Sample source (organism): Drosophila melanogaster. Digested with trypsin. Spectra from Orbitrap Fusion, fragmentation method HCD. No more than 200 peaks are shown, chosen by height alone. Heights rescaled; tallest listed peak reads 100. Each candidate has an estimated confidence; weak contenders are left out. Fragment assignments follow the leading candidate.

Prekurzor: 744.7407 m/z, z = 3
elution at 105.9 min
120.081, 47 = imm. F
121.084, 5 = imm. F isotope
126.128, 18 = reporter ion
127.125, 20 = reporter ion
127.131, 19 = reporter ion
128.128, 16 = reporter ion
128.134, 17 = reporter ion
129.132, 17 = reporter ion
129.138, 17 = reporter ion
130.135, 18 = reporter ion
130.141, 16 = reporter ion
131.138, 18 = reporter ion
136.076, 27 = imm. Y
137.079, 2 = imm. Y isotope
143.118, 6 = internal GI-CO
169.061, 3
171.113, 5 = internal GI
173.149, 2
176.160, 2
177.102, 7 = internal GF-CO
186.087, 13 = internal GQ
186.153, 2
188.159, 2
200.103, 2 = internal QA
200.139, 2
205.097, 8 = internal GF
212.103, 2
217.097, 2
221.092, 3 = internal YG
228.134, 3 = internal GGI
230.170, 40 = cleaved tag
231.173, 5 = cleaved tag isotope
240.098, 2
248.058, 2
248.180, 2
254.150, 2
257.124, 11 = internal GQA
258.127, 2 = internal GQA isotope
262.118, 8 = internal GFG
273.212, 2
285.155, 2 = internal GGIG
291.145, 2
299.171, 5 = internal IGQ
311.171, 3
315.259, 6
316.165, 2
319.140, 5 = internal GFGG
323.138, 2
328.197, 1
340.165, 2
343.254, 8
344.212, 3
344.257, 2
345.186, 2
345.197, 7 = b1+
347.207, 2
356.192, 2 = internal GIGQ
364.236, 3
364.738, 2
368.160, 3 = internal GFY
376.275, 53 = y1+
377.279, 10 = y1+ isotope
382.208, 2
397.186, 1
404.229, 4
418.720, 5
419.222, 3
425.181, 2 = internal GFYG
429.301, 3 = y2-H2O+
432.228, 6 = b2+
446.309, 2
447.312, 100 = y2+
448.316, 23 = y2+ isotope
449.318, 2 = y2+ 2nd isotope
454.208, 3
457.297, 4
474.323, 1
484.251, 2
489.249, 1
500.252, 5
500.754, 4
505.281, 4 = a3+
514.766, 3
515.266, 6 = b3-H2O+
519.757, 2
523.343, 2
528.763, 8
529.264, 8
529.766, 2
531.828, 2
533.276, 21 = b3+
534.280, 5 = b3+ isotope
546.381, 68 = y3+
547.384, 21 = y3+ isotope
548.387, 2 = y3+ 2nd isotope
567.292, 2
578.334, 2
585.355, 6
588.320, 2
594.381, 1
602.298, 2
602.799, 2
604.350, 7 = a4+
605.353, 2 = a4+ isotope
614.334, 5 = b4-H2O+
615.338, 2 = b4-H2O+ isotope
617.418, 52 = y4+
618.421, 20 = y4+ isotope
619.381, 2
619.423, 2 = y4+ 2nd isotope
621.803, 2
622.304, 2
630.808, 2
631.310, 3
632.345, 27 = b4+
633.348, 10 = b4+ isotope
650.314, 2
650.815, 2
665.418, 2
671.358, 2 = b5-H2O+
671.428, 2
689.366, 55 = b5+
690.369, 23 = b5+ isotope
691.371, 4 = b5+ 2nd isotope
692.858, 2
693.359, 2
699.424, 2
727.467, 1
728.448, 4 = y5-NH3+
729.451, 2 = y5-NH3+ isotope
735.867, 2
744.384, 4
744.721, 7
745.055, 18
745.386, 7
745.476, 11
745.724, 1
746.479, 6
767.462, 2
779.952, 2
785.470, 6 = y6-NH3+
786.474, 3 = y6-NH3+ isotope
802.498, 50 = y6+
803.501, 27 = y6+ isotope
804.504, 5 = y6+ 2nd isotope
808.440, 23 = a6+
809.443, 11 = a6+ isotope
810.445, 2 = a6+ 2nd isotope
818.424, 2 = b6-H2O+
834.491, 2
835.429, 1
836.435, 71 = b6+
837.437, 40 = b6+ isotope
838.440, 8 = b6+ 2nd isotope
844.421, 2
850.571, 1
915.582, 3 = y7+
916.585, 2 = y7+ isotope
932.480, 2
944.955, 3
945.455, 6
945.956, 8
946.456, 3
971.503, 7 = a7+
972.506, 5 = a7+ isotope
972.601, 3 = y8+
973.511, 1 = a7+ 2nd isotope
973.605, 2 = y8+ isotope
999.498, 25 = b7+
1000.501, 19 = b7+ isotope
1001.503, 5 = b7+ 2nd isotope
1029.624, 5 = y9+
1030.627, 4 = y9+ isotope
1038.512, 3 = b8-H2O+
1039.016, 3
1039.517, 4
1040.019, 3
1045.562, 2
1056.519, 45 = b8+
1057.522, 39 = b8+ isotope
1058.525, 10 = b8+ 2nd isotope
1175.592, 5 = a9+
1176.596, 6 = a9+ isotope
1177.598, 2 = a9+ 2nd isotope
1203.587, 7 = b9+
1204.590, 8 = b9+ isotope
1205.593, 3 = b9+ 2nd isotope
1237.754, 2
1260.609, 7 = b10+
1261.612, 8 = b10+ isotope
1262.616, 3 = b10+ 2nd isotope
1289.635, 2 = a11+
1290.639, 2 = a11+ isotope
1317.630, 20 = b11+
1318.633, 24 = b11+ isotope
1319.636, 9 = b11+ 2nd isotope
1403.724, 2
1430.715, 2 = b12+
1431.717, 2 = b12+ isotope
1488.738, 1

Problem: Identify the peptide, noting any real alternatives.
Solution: [TMT6plex]-DSTVGFYGFGGIGQAVAK[TMT6plex] (99%)

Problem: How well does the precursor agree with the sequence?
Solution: Calculated m/z 744.7403 implies an error of +0.5 ppm.